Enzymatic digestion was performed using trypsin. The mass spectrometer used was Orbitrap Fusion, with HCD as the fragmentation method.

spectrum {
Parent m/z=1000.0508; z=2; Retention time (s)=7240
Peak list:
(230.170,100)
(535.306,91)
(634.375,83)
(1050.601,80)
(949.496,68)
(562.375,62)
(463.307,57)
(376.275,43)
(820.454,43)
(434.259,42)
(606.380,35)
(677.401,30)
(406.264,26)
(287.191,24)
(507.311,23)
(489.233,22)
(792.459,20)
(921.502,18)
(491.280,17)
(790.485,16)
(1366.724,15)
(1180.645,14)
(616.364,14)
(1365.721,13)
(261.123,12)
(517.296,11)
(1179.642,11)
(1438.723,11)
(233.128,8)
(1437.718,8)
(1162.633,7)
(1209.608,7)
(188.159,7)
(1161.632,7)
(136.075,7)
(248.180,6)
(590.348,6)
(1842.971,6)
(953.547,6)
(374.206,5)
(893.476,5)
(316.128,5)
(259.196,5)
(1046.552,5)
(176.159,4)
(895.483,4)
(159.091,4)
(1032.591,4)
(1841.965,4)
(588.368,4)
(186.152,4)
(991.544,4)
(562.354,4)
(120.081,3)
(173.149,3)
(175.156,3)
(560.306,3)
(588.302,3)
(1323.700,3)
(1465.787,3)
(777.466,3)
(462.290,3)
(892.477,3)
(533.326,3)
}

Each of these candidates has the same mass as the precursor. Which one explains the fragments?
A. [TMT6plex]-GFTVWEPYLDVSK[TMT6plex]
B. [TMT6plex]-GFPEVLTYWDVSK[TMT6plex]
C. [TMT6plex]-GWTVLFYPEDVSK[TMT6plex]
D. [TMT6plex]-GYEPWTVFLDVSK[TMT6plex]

Final answer: A, [TMT6plex]-GFTVWEPYLDVSK[TMT6plex]. Count of matched b and y ions: 18 for A, 7 for B, 6 for C and 8 for D.

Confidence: 99%
Ion assignments:
immonium F 120.081
immonium Y 136.075
immonium W 159.091
whole tag 230.170
PY-CO internal 233.128
a1 259.196
PY internal 261.123
b1 287.191
WE internal 316.128
PYL internal 374.206
y1 376.275
a2 406.264
b2 434.259
y2 463.307
PYLD internal 489.233
a3 507.311
b3-H2O 517.296
b3 535.306
y3 562.375
PYLDV internal 588.302
a4 606.380
b4-H2O 616.364
b4 634.375
y4 677.401
y5 790.485
a5 792.459
b5 820.454
a6 921.502
b6 949.496
y6 953.547
precursor-NH3^2+ 991.544
y7-H2O 1032.591
b7 1046.552
y7 1050.601
y8-H2O 1161.632
y8-H2O 13C 1162.633
y8 1179.642
y8 13C 1180.645
b8 1209.608
y9 1365.721
y9 13C 1366.724
b10 1437.718
b10 13C 1438.723